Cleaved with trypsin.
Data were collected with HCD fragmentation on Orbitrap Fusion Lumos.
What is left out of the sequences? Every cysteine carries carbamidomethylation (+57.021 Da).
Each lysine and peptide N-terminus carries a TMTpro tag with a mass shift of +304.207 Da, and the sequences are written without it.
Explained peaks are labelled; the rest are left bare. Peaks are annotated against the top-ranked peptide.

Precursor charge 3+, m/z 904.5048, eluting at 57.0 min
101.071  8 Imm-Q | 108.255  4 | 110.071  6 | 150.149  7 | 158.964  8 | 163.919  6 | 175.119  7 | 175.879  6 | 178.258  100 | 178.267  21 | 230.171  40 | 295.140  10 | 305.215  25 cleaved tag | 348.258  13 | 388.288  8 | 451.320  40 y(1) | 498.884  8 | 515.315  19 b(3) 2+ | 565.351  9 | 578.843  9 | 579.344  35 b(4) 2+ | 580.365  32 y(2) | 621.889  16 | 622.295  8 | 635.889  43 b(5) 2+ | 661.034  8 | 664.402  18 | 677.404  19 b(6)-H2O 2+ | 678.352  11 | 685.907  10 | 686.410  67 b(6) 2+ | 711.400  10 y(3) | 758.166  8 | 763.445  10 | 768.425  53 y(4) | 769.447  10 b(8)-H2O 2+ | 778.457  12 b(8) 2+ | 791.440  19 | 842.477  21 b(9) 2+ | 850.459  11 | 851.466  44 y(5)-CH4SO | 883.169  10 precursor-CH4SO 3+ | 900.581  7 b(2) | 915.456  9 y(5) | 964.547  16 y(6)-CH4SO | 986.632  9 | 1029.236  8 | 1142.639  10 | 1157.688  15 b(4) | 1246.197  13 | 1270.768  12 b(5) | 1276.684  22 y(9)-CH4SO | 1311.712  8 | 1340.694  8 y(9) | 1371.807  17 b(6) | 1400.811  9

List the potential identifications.
  YKEQLTPSQLM[Oxidation]GMEK 0.99

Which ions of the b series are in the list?
b2, b3, b4, b5, b6, b8 and b9.

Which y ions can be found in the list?
y1, y2, y3, y4, y5 and y9.